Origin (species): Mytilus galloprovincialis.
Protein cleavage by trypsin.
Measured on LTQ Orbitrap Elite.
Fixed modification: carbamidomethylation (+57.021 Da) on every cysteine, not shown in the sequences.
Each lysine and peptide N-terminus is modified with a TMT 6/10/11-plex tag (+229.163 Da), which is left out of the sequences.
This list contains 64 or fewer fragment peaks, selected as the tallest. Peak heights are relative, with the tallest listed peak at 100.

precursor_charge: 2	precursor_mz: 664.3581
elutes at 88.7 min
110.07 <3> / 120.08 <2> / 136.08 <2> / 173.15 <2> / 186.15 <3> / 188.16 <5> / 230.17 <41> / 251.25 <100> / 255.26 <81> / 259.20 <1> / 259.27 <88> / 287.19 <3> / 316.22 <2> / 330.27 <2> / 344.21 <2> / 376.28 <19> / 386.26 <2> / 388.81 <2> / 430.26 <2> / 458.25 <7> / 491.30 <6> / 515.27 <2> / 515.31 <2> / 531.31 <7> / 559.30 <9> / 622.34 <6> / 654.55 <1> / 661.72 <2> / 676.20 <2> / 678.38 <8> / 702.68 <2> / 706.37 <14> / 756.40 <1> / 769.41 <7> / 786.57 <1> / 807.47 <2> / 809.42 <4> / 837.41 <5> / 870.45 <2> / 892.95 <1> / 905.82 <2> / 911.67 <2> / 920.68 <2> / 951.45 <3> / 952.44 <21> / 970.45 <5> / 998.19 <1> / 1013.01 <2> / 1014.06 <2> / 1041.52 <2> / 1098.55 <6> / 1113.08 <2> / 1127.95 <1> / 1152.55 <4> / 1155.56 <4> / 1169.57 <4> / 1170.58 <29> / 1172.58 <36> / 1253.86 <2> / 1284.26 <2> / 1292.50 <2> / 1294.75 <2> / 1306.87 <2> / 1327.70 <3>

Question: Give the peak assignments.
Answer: 376.28 = y1, 491.30 = y2, 622.34 = y3, 769.41 = y4, 870.45 = y5, 1041.52 = y7, 287.19 = b1, 344.21 = b2, 458.25 = b3, 559.30 = b4, 706.37 = b5, 837.41 = b6, 952.44 = b7, 259.20 = a1, 316.22 = a2, 430.26 = a3, 531.31 = a4, 678.38 = a5, 809.42 = a6, 1327.70 = precursor, 120.08 = immonium F, 230.17 = intact tag

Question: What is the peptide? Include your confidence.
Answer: GGNTFMDK
Probability: 0.99

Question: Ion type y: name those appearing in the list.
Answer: y1, y2, y3, y4, y5 and y7.

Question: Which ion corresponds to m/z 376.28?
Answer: That's y1 at m/z 376.28, in other words the last residue (K), charge 1+.